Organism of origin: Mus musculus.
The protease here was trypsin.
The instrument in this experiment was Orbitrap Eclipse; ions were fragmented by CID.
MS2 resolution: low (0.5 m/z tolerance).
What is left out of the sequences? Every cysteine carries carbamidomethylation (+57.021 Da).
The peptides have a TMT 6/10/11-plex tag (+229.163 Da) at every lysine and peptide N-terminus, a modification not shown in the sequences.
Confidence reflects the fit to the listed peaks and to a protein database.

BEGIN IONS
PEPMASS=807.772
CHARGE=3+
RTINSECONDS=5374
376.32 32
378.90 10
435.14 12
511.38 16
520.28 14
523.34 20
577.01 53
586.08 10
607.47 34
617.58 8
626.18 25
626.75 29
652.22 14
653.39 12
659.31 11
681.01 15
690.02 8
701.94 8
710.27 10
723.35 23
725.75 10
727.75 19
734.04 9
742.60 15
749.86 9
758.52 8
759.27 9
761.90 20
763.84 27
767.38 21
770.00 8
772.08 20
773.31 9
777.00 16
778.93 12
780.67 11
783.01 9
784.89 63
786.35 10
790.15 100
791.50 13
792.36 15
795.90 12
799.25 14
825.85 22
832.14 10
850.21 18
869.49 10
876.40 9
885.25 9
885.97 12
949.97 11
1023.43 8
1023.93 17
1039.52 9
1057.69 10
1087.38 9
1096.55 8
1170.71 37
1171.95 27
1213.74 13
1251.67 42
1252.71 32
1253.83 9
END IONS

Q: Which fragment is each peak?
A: {"376.32": "y1", "523.34": "y2", "723.35": "y4", "1251.67": "y8", "777.00": "y11++", "659.31": "b4", "869.49": "b6", "1057.69": "b8", "1170.71": "b9", "586.08": "b9++", "784.89": "b12++", "850.21": "b13++", "949.97": "b15++", "617.58": "y8-H2O++", "577.01": "b9-H2O++", "1252.71": "y8 iso1"}

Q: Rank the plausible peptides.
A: LVCGPLSTLPNWMAEFK (99%)

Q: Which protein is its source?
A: Lymphocyte-specific helicase (Hells, Q60848), residues 258 to 274.

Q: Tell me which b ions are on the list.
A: b4, b6, b8, b9, b12, b13 and b15.

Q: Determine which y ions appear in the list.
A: y1, y2, y4, y8 and y11.

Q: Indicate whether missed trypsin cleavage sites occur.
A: No missed cleavages.